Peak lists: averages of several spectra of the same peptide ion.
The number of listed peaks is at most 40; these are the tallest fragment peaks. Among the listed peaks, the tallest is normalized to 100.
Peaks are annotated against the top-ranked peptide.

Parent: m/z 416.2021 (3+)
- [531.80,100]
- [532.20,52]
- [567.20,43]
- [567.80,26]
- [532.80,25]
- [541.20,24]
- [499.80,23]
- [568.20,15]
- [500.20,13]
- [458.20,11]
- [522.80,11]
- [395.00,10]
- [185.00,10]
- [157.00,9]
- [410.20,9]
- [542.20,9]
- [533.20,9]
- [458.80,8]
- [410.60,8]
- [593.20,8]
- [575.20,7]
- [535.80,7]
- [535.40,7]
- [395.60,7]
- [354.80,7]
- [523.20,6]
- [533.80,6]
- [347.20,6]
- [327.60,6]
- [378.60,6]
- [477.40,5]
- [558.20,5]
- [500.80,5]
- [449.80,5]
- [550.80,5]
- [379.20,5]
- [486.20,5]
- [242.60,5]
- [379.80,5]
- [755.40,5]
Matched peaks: 531.80 -> y(9)^2+; 567.20 -> y(10)^2+; 541.20 -> y(5); 458.20 -> y(8)^2+; 522.80 -> y(9)-18^2+; 185.00 -> b(2); 157.00 -> a(2); 410.20 -> precursor-18^3+; 542.20 -> y(5) isotope; 593.20 -> b(5); 575.20 -> b(5)-18; 347.20 -> y(3); 327.60 -> y(6)^2+; 550.80 -> b(10)^2+; 486.20 -> b(9)^2+; 242.60 -> y(4)^2+; 755.40 -> y(7)
First choice: LAM[Oxidation]C[Carbamidomethyl]TIGHAEK - near certain
Share of listed intensity explained: 51%
Backbone bonds with an ion: 10 of 10

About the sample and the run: The sample material stems from Danio rerio. The spectra were recorded with CID fragmentation. MS2 resolution: low (0.5 m/z tolerance).